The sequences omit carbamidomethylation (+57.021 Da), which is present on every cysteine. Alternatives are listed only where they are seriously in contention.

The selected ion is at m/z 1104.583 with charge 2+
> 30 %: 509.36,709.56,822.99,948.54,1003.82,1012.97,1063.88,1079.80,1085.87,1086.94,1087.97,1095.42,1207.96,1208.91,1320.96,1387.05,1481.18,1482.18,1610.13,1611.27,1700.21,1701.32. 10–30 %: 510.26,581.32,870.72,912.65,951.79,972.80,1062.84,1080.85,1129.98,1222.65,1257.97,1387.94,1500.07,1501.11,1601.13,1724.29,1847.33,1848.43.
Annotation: y4 = 509.36 | y6 = 709.56 | y8 = 951.79 | y9 = 1079.80 | y10 = 1207.96 | y11 = 1320.96 | y12 = 1481.18 | y13 = 1610.13 | y15^2 = 912.65 | y17^2 = 1012.97 | b10 = 1129.98 | b11 = 1257.97 | b12 = 1387.05 | b13 = 1500.07 | b14 = 1601.13 | b15 = 1700.21 | b16 = 1847.33 | y9-NH3 = 1062.84 | b8-H2O = 870.72 | precursor-H2O^2 = 1095.42 | y4+i = 510.26 | y9+i = 1080.85 | y10+i = 1208.91 | b12+i = 1387.94 | y12+i = 1482.18 | b13+i = 1501.11 | y13+i = 1611.27 | b16+i = 1848.43
Plausible peptides:
1. ALEATIECIKQELTVFQSK [99%]
Theoretical neutral mass: 2207.1508 Da; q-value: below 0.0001; Organism: Homo sapiens

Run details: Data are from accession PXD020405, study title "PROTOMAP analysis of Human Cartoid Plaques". Sample organism: Homo sapiens. Sample conditions: material: carotid atherosclerotic plaque tissue; clinical group: carotid atherosclerosis; method: SDS-PAGE in-gel tryptic digest, label-free LC-MS/MS; fraction: gel band 2. Proteolysis: trypsin. Precursors were fragmented using CID. The fragment scans are low resolution (about ±0.5 m/z).